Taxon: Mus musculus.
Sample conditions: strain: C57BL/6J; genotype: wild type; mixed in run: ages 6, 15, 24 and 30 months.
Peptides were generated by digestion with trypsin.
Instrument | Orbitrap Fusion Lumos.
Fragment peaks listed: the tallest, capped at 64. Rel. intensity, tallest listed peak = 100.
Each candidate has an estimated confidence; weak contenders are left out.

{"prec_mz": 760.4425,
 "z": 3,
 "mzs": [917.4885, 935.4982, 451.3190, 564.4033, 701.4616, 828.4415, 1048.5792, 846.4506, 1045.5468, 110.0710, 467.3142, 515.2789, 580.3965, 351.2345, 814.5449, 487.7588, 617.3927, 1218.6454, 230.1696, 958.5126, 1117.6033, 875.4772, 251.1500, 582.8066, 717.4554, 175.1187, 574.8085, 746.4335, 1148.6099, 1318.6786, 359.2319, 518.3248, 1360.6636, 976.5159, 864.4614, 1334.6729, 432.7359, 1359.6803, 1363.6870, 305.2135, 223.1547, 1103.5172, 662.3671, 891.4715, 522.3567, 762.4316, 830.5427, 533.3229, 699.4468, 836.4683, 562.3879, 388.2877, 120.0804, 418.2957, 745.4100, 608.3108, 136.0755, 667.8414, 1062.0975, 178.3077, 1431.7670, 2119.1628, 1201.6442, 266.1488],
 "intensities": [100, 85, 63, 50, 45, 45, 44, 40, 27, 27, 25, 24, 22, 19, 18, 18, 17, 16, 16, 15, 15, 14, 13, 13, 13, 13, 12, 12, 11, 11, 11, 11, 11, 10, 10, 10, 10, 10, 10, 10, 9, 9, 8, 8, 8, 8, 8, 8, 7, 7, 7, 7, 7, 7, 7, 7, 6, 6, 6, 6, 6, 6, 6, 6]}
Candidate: [TMTpro]-VNVEETATSTILH[Oxidation]IK[TMTpro]
Estimated probability: 0.70
Not ruled out: something unlisted, 0.30
Measured neutral mass: 2278.306 Da
Marked peaks:
mz,ion
110.0710,imm. H
305.2135,tag ion
359.2319,y3²⁺
451.3190,y1
518.3248,b2
564.4033,y2
617.3927,b3
699.4468,y3-H2O
717.4554,y3
746.4335,b4
830.5427,y4
875.4772,b5
958.5126,b6-H2O
976.5159,b6
1148.6099,b8
1318.6786,b10-H2O
1431.7670,b11-H2O